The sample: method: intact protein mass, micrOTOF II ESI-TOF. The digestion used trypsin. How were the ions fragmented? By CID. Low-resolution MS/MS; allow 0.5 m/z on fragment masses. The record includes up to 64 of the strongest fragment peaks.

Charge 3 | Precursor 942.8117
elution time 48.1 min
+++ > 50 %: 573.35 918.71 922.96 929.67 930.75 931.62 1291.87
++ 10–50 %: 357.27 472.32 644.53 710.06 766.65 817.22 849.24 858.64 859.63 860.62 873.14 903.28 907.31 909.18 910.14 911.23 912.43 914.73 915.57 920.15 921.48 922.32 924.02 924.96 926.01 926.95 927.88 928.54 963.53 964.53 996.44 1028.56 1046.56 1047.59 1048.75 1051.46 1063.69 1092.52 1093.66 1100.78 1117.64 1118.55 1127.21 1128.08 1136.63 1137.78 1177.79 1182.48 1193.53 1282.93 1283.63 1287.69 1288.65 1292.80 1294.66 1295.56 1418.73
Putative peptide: RSALQYAASVAGLMITTEC[Carbamidomethyl]MVTDLPK
Match confidence: 90%
Mods: carbamidomethylation on C19
Theoretical neutral mass: 2825.4126 Da
Error: +0.3 ppm
Backbone bonds with an ion: 7 of 25
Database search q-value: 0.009
Observed mass: 2825.413 Da
Specificity: one end was not made by the enzyme
Residues the ladder does not order: R1-I15, C19-V21, L24-K26
Assigned peaks: [(357.27, "y3"), (472.32, "y4"), (573.35, "y5"), (963.53, "y8"), (1092.52, "y9"), (1193.53, "y10"), (1294.66, "y11"), (964.53, "y8 iso1"), (1093.66, "y9 iso1")]